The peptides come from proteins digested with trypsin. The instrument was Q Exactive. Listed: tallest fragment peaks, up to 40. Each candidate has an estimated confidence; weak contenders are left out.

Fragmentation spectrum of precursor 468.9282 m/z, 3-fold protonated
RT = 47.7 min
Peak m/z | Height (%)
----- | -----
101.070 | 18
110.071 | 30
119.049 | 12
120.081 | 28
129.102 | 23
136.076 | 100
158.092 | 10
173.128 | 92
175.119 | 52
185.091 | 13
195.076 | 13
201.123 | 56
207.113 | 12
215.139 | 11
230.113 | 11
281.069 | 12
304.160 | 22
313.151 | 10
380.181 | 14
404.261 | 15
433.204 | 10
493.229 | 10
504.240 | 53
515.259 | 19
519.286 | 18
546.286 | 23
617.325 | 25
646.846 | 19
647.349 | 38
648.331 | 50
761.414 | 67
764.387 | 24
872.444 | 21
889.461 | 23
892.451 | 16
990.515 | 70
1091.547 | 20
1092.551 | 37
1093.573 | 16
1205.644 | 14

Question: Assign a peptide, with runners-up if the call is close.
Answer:
#1 ISLTTQLEDTKR: 0.99

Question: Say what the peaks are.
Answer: imm(Q) at 101.07, y1-NH3 at 158.09, a2 at 173.13, y1 at 175.12, b2 at 201.12, int LT at 215.14, int TQ at 230.11, y3 at 404.26, y4 at 519.29, y9(2+) at 546.29, y5 at 648.33, y6 at 761.41, y7-NH3 at 872.44, y7 at 889.46, y8 at 990.52

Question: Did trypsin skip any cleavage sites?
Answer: Number missed: 1, directly after K11.

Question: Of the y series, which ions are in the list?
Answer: y1, y3, y4, y5, y6, y7, y8 and y9.

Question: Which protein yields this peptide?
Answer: Myosin heavy chain, muscle (Mhc, P05661), residues 1305 to 1316 (shared; other genes: 1).